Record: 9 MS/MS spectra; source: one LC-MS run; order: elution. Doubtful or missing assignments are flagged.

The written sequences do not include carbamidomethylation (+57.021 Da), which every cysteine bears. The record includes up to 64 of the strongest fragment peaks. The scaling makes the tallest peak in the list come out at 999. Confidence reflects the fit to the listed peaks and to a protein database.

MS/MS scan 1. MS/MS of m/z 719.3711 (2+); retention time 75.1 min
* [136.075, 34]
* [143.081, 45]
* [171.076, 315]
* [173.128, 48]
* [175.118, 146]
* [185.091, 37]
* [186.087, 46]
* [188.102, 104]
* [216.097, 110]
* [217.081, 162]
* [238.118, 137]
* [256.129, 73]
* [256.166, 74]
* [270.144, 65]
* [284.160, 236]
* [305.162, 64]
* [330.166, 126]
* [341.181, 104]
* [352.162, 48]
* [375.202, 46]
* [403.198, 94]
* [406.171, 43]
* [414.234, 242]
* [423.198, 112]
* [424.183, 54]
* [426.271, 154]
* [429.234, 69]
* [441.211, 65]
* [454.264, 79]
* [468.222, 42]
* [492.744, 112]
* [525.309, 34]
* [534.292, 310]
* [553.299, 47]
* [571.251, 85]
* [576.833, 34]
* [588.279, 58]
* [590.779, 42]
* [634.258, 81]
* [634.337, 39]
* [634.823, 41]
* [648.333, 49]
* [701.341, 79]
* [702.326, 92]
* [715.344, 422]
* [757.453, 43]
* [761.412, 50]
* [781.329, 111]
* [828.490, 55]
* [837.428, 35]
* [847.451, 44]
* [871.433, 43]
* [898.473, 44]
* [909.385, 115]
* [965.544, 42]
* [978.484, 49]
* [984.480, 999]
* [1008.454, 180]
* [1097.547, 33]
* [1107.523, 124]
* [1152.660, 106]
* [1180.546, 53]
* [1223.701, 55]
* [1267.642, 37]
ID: GLP[Oxidation]GLP[Oxidation]GVPGM[Oxidation]P[Oxidation]GPK - 45%; or GLP[Oxidation]GLP[Oxidation]GVP[Oxidation]GMP[Oxidation]GPK - 25%
The fragments leave the site open.
Interpreted peaks (first sequence): 256.17 a3 | 270.14 int(P[Oxidation]GV) | 284.16 b3 | 341.18 b4 | 414.23 y4 | 426.27 a5 | 454.26 b5 | 492.74 y10^2 | 553.30 int(P[Oxidation]GLP[Oxidation]GV) | 571.25 int(P[Oxidation]GVPGM[Oxidation]) | 715.34 y7 | 871.43 y9 | 984.48 y10 | 1267.64 y13

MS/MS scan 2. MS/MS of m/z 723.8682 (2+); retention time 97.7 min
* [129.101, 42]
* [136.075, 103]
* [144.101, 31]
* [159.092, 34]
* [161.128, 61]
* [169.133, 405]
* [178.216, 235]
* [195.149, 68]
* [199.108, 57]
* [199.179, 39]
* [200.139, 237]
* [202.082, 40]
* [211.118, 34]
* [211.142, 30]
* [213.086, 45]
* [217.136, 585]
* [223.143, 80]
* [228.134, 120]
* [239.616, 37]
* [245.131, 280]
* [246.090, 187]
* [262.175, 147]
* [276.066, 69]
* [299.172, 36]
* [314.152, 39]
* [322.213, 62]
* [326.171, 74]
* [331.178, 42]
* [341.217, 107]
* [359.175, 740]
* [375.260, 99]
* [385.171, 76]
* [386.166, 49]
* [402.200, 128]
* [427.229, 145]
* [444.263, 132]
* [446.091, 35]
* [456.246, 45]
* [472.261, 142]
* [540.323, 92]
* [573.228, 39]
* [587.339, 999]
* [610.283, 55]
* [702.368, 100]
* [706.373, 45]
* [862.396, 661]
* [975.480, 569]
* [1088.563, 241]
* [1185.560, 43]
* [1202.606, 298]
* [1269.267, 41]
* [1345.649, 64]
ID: no confident match

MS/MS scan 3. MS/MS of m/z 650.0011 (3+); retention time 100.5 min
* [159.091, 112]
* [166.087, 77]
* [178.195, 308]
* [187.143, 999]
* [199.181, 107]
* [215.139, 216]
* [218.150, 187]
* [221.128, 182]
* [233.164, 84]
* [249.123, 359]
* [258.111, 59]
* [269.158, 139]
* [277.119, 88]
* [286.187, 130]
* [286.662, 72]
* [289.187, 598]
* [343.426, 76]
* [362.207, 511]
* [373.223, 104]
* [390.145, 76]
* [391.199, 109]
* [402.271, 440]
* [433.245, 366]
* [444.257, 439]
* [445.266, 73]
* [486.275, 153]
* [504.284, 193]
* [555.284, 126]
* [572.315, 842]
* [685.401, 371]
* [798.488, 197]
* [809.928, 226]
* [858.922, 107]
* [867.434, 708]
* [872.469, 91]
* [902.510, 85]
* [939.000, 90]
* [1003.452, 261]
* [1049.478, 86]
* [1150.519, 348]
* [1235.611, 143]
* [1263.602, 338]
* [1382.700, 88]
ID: TLDSWRDEFLIQASPR[Methyl] - 90%
Modified residues: methylation on R16
Order not fixed by the main ion series: T1-L2, S4-E8, P15-R16
Interpreted peaks: 159.09 imm. W | 187.14 a2 | 215.14 b2 | 249.12 int(EF-28) | 269.16 y2-17 | 277.12 int(EF) | 286.19 y2 | 286.66 y5^2 | 373.22 y3 | 444.26 y4 | 555.28 y5-17 | 572.32 y5 | 685.40 y6 | 798.49 y7 | 809.93 y13^2 | 858.92 y14-17^2 | 867.43 y14^2 | 1003.45 b8 | 1150.52 b9 | 1235.61 a10 | 1263.60 b10

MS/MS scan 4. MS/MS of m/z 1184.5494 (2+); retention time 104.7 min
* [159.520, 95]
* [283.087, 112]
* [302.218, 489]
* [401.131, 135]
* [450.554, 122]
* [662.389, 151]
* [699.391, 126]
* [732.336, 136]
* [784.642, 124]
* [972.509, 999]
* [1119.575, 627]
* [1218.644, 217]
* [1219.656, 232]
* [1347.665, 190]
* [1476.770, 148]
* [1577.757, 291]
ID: VDSDTLCTEEVFPTAGAGTDLR[Methyl] - 40%
Interpreted peaks: 302.22 y2 | 972.51 y10 | 1119.58 y11 | 1218.64 y12 | 1219.66 y12 13C

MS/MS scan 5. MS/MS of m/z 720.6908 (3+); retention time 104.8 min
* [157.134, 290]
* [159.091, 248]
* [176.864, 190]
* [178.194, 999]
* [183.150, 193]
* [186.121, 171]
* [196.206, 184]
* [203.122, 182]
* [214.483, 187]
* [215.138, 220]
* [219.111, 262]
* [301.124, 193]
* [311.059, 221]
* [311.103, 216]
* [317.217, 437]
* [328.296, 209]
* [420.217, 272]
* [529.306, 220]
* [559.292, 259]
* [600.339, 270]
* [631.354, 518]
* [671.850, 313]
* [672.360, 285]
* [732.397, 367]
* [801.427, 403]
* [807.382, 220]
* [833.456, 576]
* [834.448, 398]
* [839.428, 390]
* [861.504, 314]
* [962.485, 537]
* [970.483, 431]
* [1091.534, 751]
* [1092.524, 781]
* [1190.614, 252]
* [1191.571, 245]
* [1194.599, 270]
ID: PAKNDALEMVEETTWQGLK - 90%
Modified residues: none
Specificity: one end was not made by the enzyme
Order not fixed by the main ion series: P1-E8, W15-Q16, G17-K19
Interpreted peaks: 159.09 imm. W | 317.22 y3 | 420.22 b8^2 | 631.35 y5 | 732.40 y6 | 833.46 y7 | 839.43 b8 | 962.49 y8 | 970.48 b9 | 1091.53 y9 | 1190.61 y10

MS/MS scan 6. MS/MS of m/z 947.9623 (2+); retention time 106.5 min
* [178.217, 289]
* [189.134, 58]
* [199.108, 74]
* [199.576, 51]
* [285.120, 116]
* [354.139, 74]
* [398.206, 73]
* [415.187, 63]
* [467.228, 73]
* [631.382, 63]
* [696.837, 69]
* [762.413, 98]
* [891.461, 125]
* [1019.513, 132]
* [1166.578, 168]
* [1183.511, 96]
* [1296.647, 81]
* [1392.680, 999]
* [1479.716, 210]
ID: LSNTSPEFQEMSLLER[Methyl] - 75%; or LSNTSPEFQEMSLLE[Methyl]R - 10%
The fragments leave the site open.
Interpreted peaks (first sequence): 189.13 y1 | 398.21 b4-18 | 631.38 y5 | 696.84 y11^2 | 762.41 y6 | 891.46 y7 | 1019.51 y8 | 1166.58 y9 | 1392.68 y11 | 1479.72 y12

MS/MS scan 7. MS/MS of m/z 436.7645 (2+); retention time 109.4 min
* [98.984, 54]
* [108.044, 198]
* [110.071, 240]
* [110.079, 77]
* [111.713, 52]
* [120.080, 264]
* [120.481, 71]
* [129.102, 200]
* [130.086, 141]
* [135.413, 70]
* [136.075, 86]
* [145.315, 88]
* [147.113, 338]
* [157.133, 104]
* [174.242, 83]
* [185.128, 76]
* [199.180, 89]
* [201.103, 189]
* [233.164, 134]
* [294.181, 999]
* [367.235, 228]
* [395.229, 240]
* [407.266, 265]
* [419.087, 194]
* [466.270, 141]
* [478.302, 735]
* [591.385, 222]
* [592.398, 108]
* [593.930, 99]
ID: unassigned

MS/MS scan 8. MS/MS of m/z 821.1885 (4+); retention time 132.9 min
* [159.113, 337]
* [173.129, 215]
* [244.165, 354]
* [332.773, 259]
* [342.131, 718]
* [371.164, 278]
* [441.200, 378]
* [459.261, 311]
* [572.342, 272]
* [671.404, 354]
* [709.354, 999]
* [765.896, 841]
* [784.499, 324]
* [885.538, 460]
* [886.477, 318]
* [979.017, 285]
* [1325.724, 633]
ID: SVSLEGVSHHAAIEILQNAPEDVTLVISQPK - 90%
Modified residues: none
Specificity: one end was not made by the enzyme
Order not fixed by the main ion series: S1-E14, L16-Q17, N18-A19, P20-V23, S28-Q29, P30-K31
Interpreted peaks: 159.11 a2 | 244.17 y2 | 342.13 int(PED) | 441.20 int(PEDV) | 459.26 y4 | 572.34 y5 | 671.40 y6 | 709.35 b14^2 | 765.90 b15^2 | 784.50 y7 | 885.54 y8 | 886.48 b17^2 | 979.02 b19^2 | 1325.72 y12

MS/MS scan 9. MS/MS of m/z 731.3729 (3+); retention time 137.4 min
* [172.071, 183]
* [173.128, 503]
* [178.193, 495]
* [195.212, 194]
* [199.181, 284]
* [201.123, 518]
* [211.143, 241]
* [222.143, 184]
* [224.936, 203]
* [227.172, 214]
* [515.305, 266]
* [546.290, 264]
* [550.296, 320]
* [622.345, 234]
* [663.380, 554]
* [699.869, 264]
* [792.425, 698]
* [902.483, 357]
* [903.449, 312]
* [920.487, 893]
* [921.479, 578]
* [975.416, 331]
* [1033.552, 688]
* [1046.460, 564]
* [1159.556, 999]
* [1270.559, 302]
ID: KSDLEAN[Deamidated]SEALIQEIDFLR - 80%
Interpreted peaks: 199.18 int(LI-28) | 227.17 int(LI) | 550.30 y4 | 663.38 y5 | 792.43 y6 | 902.48 y7-18 | 903.45 y7-17 | 920.49 y7 | 975.42 b9 | 1033.55 y8 | 1046.46 b10 | 1159.56 b11

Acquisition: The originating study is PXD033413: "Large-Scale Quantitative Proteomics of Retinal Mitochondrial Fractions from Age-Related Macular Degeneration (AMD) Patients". Sample species: Homo sapiens. Conditions of this sample: material: retinal pigment epithelium, organelle-enriched fraction; clinical group: no AMD (Minnesota Grading System stage 1). For digestion, trypsin was used. Mass spectrometer: Orbitrap Fusion Lumos.